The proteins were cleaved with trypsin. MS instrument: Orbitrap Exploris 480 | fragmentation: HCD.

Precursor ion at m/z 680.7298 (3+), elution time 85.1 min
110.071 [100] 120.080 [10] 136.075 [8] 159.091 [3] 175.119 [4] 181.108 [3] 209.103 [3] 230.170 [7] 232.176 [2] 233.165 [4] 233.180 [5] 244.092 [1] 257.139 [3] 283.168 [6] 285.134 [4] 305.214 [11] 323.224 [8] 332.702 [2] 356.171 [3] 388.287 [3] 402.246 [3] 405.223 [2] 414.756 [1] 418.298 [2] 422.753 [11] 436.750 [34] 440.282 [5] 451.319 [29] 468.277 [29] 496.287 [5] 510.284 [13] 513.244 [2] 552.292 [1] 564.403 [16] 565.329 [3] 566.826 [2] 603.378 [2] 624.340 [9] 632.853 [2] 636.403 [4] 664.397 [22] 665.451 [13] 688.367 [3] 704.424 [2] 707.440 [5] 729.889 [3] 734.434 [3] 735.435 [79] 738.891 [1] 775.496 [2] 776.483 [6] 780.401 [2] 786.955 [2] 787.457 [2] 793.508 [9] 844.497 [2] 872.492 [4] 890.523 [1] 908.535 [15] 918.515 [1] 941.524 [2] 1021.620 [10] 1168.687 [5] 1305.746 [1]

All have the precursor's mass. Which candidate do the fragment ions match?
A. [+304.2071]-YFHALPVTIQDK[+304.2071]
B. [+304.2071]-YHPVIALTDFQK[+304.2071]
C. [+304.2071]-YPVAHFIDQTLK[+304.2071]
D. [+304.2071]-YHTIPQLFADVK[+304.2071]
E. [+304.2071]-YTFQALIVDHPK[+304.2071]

The answer is C, [+304.2071]-YPVAHFIDQTLK[+304.2071].

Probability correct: 0.99
Peaks accounted for: immonium H (110.07), b4+ (735.44), b5++ (436.75), b1+ (468.28), y1+ (451.32), b3+ (664.40), y2+ (564.40), y5+ (908.54), b6++ (510.28), y3+ (665.45), cleaved tag (305.21), immonium F (120.08), y6+ (1021.62), b8++ (624.34), y4+ (793.51), immonium Y (136.08), y4-NH3+ (776.48), a1+ (440.28), y7+ (1168.69), a4+ (707.44), b5+ (872.49), a3+ (636.40), int. HF (285.13), int. AH-CO (181.11), int. AH (209.10), int. HF-CO (257.14), int. AHF (356.17), b9++ (688.37), b2+ (565.33), b10-H2O++ (729.89), int. HFID (513.24), b7++ (566.83), int. PVAH (405.22), y11++ 13C (787.46), y4-H2O+ (775.50), y11++ (786.96), a5+ (844.50), int. DQ (244.09), int. PVAHF (552.29), y8+ (1305.75), b10++ (738.89), y5-H2O+ (890.52)